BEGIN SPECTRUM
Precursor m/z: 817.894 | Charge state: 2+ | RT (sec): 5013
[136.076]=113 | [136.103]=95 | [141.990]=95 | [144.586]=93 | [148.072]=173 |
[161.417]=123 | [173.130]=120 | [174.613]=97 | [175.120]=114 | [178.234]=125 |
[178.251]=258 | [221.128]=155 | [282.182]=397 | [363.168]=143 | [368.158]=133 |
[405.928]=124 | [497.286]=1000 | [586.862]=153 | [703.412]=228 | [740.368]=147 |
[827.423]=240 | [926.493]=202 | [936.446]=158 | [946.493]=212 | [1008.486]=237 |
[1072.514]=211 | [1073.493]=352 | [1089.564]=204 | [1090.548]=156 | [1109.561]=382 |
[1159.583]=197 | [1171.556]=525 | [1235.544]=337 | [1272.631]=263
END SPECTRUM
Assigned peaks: 136.08 is Imm-Y, 175.12 is y1, 363.17 is b3, 703.41 is y7, 946.49 is y9, 1109.56 is y10, 1272.63 is y11
Interpretation: YAQYYQDAGISTVR
Probability correct: 90%
Modified residues: none
Monoisotopic mass: 1633.7736 Da
Share of listed intensity explained: 19%
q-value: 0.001
From protein: Transmembrane protein 53 (CELE_T24H10.4, Q22750)
Species: Caenorhabditis elegans
Measured neutral mass: 1633.773 Da
Stretches of unproven order: Y1-Q3, Q6-D7, A8-V13
Looks chimeric with: VSLVYGQM[Oxidation]NEPPGAR (2+), giving 497.29 is y5, 740.37 is y7, 1008.49 is b9, 1235.54 is y11

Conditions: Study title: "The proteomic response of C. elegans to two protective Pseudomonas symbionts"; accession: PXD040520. Derived from Caenorhabditis elegans. Recorded for this sample: material: whole body; genotype: wild type; treatment: Escherichia coli OP50 (control); time: 12 h post L4 (young adult); medium: peptone-free medium plates. Protease for the digest: trypsin. Fragmentation by HCD; spectra measured on Orbitrap Fusion Lumos.